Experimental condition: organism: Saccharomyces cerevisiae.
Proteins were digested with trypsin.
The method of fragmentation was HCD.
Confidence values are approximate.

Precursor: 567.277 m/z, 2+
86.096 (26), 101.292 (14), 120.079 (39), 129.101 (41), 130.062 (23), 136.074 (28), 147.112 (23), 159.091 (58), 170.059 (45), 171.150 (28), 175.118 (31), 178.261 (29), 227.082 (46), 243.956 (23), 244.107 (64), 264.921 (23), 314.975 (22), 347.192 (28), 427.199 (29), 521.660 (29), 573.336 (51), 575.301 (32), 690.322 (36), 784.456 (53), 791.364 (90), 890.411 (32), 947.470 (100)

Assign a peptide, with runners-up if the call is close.
1) WGVTDLDEAK (confidence 0.99)

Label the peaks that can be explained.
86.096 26 immonium L/I
101.292 14 ?
120.079 39 ?
129.101 41 y1-H2O
130.062 23 ?
136.074 28 ?
147.112 23 y1
159.091 58 immonium W
170.059 45 ?
171.150 28 ?
175.118 31 ?
178.261 29 ?
227.082 46 ?
243.956 23 ?
244.107 64 b2
264.921 23 ?
314.975 22 ?
347.192 28 y3
427.199 29 ?
521.660 29 ?
573.336 51 ?
575.301 32 y5
690.322 36 y6
784.456 53 ?
791.364 90 y7
890.411 32 ?
947.470 100 y9

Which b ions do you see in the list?
b2.

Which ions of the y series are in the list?
y1, y3, y5, y6, y7 and y9.

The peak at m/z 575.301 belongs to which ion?
m/z 575.301 is due to y5, that is, the last 5 residues (LDEAK), charge 1+.

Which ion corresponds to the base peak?
The ion observed at m/z 947.470 is y9. It represents the last 9 residues (GVTDLDEAK), charge 1+.